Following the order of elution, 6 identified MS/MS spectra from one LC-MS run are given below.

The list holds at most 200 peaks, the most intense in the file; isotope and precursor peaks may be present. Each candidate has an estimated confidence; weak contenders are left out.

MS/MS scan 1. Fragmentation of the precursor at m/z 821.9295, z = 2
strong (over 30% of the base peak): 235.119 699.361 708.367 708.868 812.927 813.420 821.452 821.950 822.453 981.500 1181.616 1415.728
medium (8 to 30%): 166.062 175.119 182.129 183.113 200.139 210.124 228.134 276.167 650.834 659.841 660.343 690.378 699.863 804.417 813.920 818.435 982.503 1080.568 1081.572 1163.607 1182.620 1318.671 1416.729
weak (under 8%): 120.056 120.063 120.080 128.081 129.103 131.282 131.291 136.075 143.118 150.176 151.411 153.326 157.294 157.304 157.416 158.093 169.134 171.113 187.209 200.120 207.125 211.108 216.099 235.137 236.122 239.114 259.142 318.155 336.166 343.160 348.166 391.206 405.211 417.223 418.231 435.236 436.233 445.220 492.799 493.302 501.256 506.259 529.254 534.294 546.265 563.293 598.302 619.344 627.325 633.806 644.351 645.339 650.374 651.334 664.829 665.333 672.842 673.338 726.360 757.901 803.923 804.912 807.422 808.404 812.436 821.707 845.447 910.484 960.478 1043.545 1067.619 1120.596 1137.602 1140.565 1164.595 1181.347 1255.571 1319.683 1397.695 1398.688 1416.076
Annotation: 175.119 = y1, 276.167 = y2, 405.211 = y3, 506.259 = y4, 619.344 = y5, 690.378 = y6, 818.435 = y7, 981.500 = y8, 1080.568 = y9, 1181.616 = y10, 1318.671 = y11, 659.841 = y11++, 1415.728 = y12, 708.367 = y12++, 757.901 = y13++, 228.134 = b2, 563.293 = b5, 1137.602 = b10, 158.093 = y1-NH3, 259.142 = y2-NH3, 1163.607 = y10-H2O, 1164.595 = y10-NH3, 650.834 = y11-H2O++, 699.361 = y12-H2O++, 210.124 = b2-H2O, 211.108 = b2-NH3, 445.220 = b4-NH3, 546.265 = b5-NH3, 644.351 = b6-H2O, 645.339 = b6-NH3, 807.422 = b7-H2O, 808.404 = b7-NH3, 726.360 = b13-NH3++, 200.139 = a2, 812.927 = prec-H2O++, 813.420 = prec-NH3++, 207.125 = int PH-CO, 235.119 = int PH, 239.114 = int HT, 318.155 = int PHT-H2O, 336.166 = int PHT, 435.236 = int VPHT, 598.302 = int PHTVY, 136.075 = imm. Y, 236.122 = int PH 13C, 651.334 = y11-H2O++ 13C, 660.343 = y11++ 13C, 699.863 = y12-H2O++ 13C, 708.868 = y12++ 13C, 813.920 = prec-NH3++ 13C, 982.503 = y8 13C, 1081.572 = y9 13C, 1182.620 = y10 13C, 1319.683 = y11 13C, 1416.729 = y12 13C
Best candidate: QVPHTVYQALTETR
Confidence: 99%
Mass error: -1.8 ppm | Taxon: Paracoccus denitrificans | Order taken from the database: none

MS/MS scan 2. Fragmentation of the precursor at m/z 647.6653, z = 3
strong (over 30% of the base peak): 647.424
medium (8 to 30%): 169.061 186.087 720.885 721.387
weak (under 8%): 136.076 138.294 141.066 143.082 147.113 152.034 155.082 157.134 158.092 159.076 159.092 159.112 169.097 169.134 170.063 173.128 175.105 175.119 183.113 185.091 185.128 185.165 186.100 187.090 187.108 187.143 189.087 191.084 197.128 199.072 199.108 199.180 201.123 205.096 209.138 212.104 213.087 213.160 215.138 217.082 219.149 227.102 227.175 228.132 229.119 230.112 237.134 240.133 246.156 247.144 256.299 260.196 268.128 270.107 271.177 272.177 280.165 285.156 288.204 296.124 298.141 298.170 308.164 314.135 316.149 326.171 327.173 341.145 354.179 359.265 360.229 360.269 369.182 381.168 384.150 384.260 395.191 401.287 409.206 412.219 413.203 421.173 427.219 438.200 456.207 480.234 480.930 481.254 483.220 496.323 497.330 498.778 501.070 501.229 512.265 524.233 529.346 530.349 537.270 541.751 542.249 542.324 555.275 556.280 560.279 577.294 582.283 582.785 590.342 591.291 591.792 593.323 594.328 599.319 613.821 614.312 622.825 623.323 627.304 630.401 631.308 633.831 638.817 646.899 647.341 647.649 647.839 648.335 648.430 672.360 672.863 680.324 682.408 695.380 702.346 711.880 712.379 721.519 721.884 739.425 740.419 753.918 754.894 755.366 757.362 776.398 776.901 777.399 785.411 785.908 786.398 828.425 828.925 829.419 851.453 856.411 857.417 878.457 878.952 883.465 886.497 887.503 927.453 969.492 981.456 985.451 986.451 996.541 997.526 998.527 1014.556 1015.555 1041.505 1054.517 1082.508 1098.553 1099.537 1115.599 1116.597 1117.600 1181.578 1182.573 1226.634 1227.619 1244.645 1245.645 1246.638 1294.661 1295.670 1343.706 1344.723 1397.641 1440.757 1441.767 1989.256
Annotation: 147.113 = y1, 260.196 = y2, 359.265 = y3, 496.323 = y4, 682.408 = y5, 739.425 = y6, 886.497 = y7, 1014.556 = y8, 1115.599 = y9, 1244.645 = y10, 622.825 = y10++, 1343.706 = y11, 672.360 = y11++, 1440.757 = y12, 720.885 = y12++, 785.411 = y13++, 828.925 = y14++, 878.457 = y15++, 186.087 = b2, 285.156 = b3, 501.229 = b5, 927.453 = b9, 997.526 = y8-NH3, 1226.634 = y10-H2O, 1227.619 = y10-NH3, 613.821 = y10-H2O++, 614.312 = y10-NH3++, 711.880 = y12-H2O++, 712.379 = y12-NH3++, 776.398 = y13-H2O++, 169.061 = b2-NH3, 268.128 = b3-NH3, 354.179 = b4-H2O, 483.220 = b5-H2O, 680.324 = b7-NH3, 158.092 = a2, 159.112 = int VS-CO, 169.097 = int VS-H2O, 169.134 = int PV-CO, 185.165 = int VI-CO, 187.108 = int VS, 189.087 = int SE-CO, 197.128 = int PV, 199.072 = int SE-H2O, 199.108 = int EP-CO, 201.123 = int VE-CO, 205.096 = int FG, 209.138 = int HV-CO, 212.104 = int TQ-H2O, 213.160 = int VI, 217.082 = int SE, 227.102 = int EP, 228.132 = int QV, 229.119 = int VE, 230.112 = int TQ, 237.134 = int HV, 296.124 = int SEP-H2O, 298.141 = int VSE-H2O, 314.135 = int SEP, 316.149 = int VSE, 326.171 = int EPV, 381.168 = int GWH, 413.203 = int VSEP, 427.219 = int PVET, 480.234 = int GWHV, 555.275 = int PVETQ, 702.346 = int PVETQF, 159.092 = imm. W, 170.063 = b2-NH3 13C, 187.090 = b2 13C, 327.173 = int EPV 13C, 360.269 = y3 13C, 497.330 = y4 13C, 556.280 = int PVETQ 13C, 623.323 = y10++ 13C, 672.863 = y11++ 13C, 721.387 = y12++ 13C, 721.884 = y12++ 13C2, 776.901 = y13-H2O++ 13C, 777.399 = y13-H2O++ 13C2, 785.908 = y13++ 13C, 829.419 = y14++ 13C, 878.952 = y15++ 13C, 887.503 = y7 13C, 998.527 = y8-NH3 13C, 1015.555 = y8 13C, 1116.597 = y9 13C, 1117.600 = y9 13C2, 1245.645 = y10 13C, 1246.638 = y10 13C2, 1441.767 = y12 13C
Best candidate: GQVSEPVETQFGWHVIK
Confidence: 99%
Mass error: -2.6 ppm | Taxon: Paracoccus denitrificans | Order taken from the database: G1-Q2

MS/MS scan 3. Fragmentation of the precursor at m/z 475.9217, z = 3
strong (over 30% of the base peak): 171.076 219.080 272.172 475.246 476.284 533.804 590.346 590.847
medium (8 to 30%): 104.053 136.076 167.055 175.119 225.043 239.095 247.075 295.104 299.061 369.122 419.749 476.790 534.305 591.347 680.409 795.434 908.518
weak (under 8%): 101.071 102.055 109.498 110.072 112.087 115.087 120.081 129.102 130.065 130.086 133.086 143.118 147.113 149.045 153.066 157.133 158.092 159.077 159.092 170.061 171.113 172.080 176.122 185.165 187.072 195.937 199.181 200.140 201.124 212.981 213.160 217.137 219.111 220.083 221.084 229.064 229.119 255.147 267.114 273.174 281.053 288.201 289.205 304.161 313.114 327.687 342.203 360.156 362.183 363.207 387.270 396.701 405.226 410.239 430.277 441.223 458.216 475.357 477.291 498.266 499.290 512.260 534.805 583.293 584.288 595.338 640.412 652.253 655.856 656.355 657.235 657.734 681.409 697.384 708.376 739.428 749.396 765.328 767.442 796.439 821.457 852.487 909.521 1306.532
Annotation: 175.119 = y1, 272.172 = y2, 498.266 = y4, 327.687 = y5++, 363.207 = y6++, 419.749 = y7++, 533.804 = y9++, 590.346 = y10++, 247.075 = b2, 360.156 = b3, 158.092 = y1-NH3, 255.147 = y2-NH3, 708.376 = y6-NH3, 821.457 = y7-NH3, 229.064 = b2-H2O, 219.080 = a2, 201.124 = int LD-CO, 229.119 = int LD, 342.203 = int LDL, 102.055 = imm. E, 104.053 = imm. M, 112.087 = imm. R-NH3, 176.122 = y1 13C, 220.083 = a2 13C, 273.174 = y2 13C, 534.305 = y9++ 13C, 534.805 = y9++ 13C2, 590.847 = y10++ 13C, 591.347 = y10++ 13C2
Best candidate: DMLDLLARPEPR
Confidence: 99%
Mass error: -0.9 ppm | Taxon: Paracoccus denitrificans | Order taken from the database: D1-M2, D4-L5, P9-E10

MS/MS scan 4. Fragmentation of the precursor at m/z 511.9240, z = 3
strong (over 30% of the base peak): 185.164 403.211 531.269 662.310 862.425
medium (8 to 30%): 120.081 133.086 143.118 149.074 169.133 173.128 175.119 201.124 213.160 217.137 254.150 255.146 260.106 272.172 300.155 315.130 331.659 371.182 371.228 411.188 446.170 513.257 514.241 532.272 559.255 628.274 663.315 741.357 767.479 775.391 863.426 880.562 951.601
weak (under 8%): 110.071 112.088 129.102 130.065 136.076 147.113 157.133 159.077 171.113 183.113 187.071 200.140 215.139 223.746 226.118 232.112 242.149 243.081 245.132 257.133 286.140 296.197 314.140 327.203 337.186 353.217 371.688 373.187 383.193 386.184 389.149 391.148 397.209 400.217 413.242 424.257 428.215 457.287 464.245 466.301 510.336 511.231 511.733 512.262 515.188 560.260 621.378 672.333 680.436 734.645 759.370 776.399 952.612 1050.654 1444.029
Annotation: 175.119 = y1, 272.172 = y2, 403.211 = y3, 531.269 = y4, 662.310 = y5, 331.659 = y5++, 775.391 = y6, 862.425 = y7, 260.106 = b2, 389.149 = b3, 446.170 = b4, 559.255 = b5, 672.333 = b6, 759.370 = b7, 255.146 = y2-NH3, 386.184 = y3-NH3, 513.257 = y4-H2O, 514.241 = y4-NH3, 243.081 = b2-NH3, 741.357 = b7-H2O, 232.112 = a2, 143.118 = int GI-CO, 159.077 = int EG-CO, 171.113 = int GI, 173.128 = int LS-CO, 183.113 = int LS-H2O, 187.071 = int EG, 201.124 = int LS, 217.137 = int LM-CO, 245.132 = int LM, 300.155 = int EGI, 315.130 = int QEG, 371.228 = int GILS, 373.187 = int LMQ, 391.148 = int MQM, 413.242 = int EGIL, 428.215 = int QEGI, 112.088 = imm. R-NH3, 532.272 = y4 13C, 560.260 = b5 13C, 663.315 = y5 13C, 776.399 = y6 13C, 863.426 = y7 13C
Best candidate: MQEGILSLMQMPR
Confidence: 99%
Mass error: -0.8 ppm | Taxon: Paracoccus denitrificans | Order taken from the database: M1-Q2

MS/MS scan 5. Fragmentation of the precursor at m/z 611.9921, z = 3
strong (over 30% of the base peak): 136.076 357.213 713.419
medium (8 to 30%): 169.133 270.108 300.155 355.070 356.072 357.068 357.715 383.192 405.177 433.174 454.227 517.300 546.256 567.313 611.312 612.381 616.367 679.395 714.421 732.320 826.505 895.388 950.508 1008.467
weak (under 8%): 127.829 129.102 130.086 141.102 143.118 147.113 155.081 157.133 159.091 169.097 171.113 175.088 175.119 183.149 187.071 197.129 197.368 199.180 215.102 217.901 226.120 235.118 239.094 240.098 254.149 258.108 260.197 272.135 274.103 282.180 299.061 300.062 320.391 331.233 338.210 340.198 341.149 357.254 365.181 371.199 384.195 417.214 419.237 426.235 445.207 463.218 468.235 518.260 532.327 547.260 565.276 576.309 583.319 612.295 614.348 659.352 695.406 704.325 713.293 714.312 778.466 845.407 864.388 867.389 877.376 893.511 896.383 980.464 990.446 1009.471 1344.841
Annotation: 147.113 = y1, 260.197 = y2, 331.233 = y3, 517.300 = y5, 616.367 = y6, 713.419 = y7, 357.213 = y7++, 826.505 = y8, 187.071 = b2, 300.155 = b3, 463.218 = b4, 732.320 = b7, 895.388 = b8, 1008.467 = b9, 129.102 = y1-H2O, 130.086 = y1-NH3, 695.406 = y7-H2O, 445.207 = b4-H2O, 714.312 = b7-H2O, 877.376 = b8-H2O, 704.325 = a7, 867.389 = a8, 143.118 = int GL-CO, 155.081 = int PG, 169.133 = int PV-CO, 171.113 = int GL, 197.129 = int PV, 240.098 = int GEA-H2O, 254.149 = int PVG, 258.108 = int GEA, 270.108 = int PGD, 383.192 = int PVGE, 433.174 = int YPGD, 454.227 = int PVGEA, 546.256 = int PGDYL, 567.313 = int PVGEAL, 136.076 = imm. Y, 357.715 = y7++ 13C, 384.195 = int PVGE 13C, 547.260 = int PGDYL 13C, 714.421 = y7 13C, 896.383 = b8 13C, 1009.471 = b9 13C
Best candidate: EGLYPGDYLIPVGEALK
Confidence: 99%
Mass error: -0.8 ppm | Taxon: Paracoccus denitrificans | Order taken from the database: E1-G2, P5-D7, G13-E14

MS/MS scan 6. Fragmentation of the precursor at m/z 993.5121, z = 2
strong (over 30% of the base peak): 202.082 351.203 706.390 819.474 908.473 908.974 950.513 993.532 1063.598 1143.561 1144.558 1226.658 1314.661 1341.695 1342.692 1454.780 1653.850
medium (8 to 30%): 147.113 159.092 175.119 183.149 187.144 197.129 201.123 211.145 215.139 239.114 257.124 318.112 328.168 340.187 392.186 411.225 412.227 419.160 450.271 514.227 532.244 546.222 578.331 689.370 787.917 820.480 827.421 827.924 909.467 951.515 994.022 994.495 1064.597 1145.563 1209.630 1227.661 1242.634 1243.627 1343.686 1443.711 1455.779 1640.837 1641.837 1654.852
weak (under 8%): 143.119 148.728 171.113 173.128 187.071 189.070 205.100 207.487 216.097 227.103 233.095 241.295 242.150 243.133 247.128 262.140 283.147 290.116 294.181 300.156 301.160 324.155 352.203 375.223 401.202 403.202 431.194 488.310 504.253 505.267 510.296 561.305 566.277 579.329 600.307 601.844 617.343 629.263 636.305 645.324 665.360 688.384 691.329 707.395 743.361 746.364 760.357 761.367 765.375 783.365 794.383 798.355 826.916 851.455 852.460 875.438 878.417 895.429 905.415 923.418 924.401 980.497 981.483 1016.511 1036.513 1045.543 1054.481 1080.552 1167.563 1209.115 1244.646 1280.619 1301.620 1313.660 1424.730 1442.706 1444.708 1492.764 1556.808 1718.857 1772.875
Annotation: 147.113 = y1, 294.181 = y2, 351.203 = y3, 450.271 = y4, 578.331 = y5, 706.390 = y6, 819.474 = y7, 950.513 = y8, 1063.598 = y9, 1226.658 = y10, 1341.695 = y11, 1454.780 = y12, 1640.837 = y14, 215.139 = b2, 403.202 = b4, 532.244 = b5, 645.324 = b6, 760.357 = b7, 923.418 = b8, 1036.513 = b9, 1280.619 = b11, 561.305 = y5-NH3, 689.370 = y6-NH3, 197.129 = b2-H2O, 328.168 = b3-H2O, 905.415 = b8-H2O, 187.144 = a2, 504.253 = a5, 895.429 = a8, 187.071 = int GE, 189.070 = int MG, 205.100 = int TM-CO, 233.095 = int TM, 242.150 = int IQ, 243.133 = int EL, 257.124 = int QQ, 290.116 = int TMG, 300.156 = int GEL, 318.112 = int MGE, 419.160 = int TMGE, 431.194 = int MGEL, 505.267 = int LDYL, 352.203 = y3 13C, 579.329 = y5 13C, 707.395 = y6 13C, 761.367 = b7 13C, 820.480 = y7 13C, 951.515 = y8 13C, 1064.597 = y9 13C, 1227.661 = y10 13C, 1342.692 = y11 13C, 1343.686 = y11 13C2, 1455.779 = y12 13C, 1641.837 = y14 13C
Best candidate: ITMGELDYLMIQQVGFK
Confidence: 90%
Mass error: +4.8 ppm | Taxon: Paracoccus denitrificans | Order taken from the database: I1-T2

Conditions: The sample was prepared from Paracoccus denitrificans SD1. Proteolysis: trypsin. MS2 spectra: HCD, acquired on Orbitrap Exploris 480.